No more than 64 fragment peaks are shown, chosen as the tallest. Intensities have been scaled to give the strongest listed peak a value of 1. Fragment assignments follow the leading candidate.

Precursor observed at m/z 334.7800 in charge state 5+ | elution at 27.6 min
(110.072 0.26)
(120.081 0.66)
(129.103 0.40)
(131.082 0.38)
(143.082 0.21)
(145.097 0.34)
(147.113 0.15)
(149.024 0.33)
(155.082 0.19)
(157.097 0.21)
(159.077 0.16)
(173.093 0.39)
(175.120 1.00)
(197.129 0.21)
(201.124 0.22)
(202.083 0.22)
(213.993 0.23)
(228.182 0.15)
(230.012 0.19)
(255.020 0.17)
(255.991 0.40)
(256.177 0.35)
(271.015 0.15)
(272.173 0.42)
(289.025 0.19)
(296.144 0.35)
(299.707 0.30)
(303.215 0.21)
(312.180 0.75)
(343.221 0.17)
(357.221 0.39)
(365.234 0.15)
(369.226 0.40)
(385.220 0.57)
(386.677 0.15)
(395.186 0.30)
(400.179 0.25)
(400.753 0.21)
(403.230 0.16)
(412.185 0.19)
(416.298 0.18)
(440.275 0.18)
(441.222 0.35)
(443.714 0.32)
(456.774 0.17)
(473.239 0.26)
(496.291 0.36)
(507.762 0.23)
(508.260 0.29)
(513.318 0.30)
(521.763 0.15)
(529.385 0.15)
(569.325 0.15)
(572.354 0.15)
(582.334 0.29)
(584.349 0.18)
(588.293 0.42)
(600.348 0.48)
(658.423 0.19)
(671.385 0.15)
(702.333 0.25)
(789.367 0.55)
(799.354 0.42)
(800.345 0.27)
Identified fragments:
y1 +R 175.120
y2 +H 312.180
y3 +E 441.222
y4 +F 588.293
y5 +N 702.333
y6 +S 789.367
y6(2+) 395.186
y7(2+) +P 443.714
y7(3+) 296.144
b4 513.318
b6(2+) +IS 357.221
y6-17(2+) 386.677
b4-17 496.291
int. RVE 385.220
imm(H) 110.072
imm(F) 120.081
Suggested sequence: KRVEISAPSNFEHR, very likely
Chemical formula: C72H116N24O22
Precursor error: -3.6 ppm
Bond coverage: 9 of 13
Source protein: Serine/threonine-protein kinase PAK 4 (PAK4, O96013)
Location: 7-20
Residues the ladder does not order: K1-E4, I5-S6

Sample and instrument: Species sampled: Homo sapiens. Proteolysis: trypsin. Fragmented by HCD.